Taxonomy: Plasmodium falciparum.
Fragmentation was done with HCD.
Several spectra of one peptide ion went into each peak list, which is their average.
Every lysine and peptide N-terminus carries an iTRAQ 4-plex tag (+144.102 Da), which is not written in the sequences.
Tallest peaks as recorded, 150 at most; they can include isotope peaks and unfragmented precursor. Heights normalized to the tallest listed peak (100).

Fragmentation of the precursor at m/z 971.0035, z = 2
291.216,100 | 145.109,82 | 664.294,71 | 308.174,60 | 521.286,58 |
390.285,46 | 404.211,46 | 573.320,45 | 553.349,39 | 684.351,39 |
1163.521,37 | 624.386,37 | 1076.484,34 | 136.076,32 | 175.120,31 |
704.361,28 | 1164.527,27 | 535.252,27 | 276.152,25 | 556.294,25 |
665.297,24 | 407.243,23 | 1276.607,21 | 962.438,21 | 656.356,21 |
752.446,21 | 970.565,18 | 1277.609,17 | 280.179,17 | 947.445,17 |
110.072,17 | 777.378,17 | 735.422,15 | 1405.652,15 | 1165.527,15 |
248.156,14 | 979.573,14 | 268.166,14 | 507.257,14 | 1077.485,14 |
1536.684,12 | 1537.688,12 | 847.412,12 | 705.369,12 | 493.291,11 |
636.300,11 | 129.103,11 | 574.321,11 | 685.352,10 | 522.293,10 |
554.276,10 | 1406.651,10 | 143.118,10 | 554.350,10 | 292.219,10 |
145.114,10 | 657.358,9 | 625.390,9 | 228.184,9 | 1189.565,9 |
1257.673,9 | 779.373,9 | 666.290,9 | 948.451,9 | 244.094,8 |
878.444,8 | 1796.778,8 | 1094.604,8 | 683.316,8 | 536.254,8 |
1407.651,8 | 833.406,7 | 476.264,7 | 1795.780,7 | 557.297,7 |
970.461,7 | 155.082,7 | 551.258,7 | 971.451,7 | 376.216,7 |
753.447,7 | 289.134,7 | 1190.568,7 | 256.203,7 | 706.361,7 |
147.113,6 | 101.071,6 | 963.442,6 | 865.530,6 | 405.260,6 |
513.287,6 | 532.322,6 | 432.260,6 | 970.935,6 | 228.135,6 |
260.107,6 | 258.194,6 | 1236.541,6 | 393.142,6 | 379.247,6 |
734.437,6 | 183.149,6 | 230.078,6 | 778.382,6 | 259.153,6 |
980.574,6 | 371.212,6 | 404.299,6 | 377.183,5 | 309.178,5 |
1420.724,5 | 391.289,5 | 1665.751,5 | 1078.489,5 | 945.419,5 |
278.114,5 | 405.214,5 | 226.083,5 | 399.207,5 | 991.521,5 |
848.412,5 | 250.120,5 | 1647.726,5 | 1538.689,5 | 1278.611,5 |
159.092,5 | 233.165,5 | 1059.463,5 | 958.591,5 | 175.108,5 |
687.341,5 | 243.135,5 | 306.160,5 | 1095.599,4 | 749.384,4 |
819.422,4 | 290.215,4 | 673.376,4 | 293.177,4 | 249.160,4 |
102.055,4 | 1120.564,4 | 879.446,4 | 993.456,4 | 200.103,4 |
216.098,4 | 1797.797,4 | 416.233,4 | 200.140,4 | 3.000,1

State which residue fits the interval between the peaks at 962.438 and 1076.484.
The residue mass of asparagine (N) is 114.043, which matches the gap of 114.046.

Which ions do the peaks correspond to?
291.216 -> y1; 390.285 -> y2; 553.349 -> y3; 624.386 -> y4; 752.446 -> y5; 865.530 -> y6; 979.573 -> y7; 1094.604 -> y8; 1257.673 -> y9; 1420.724 -> y10; 308.174 -> b1; 407.243 -> b2; 521.286 -> b3; 684.351 -> b4; 847.412 -> b5; 962.438 -> b6; 1076.484 -> b7; 1189.565 -> b8; 735.422 -> y5-NH3; 945.419 -> b6-NH3; 1059.463 -> b7-NH3; 280.179 -> a1; 379.247 -> a2; 493.291 -> a3; 656.356 -> a4; 819.422 -> a5; 200.103 -> internal QA; 200.140 -> internal NI-CO; 228.135 -> internal NI; 230.078 -> internal DN; 250.120 -> internal NY-CO; 278.114 -> internal NY; 377.183 -> internal VNY; 393.142 -> internal YDN; 101.071 -> immonium Q; 136.076 -> immonium Y; 145.109 -> tag ion; 292.219 -> y1 M+1; 309.178 -> b1 M+1; 391.289 -> y2 M+1; 522.293 -> b3 M+1; 554.350 -> y3 M+1; 625.390 -> y4 M+1; 657.358 -> a4 M+1; 685.352 -> b4 M+1; 753.447 -> y5 M+1; 848.412 -> b5 M+1; 963.442 -> b6 M+1; 980.574 -> y7 M+1; 1077.485 -> b7 M+1; 1078.489 -> b7 M+2; 1095.599 -> y8 M+1; 1190.568 -> b8 M+1

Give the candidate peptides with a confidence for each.
YVNYYDNIQAYVK
ID confidence: 99%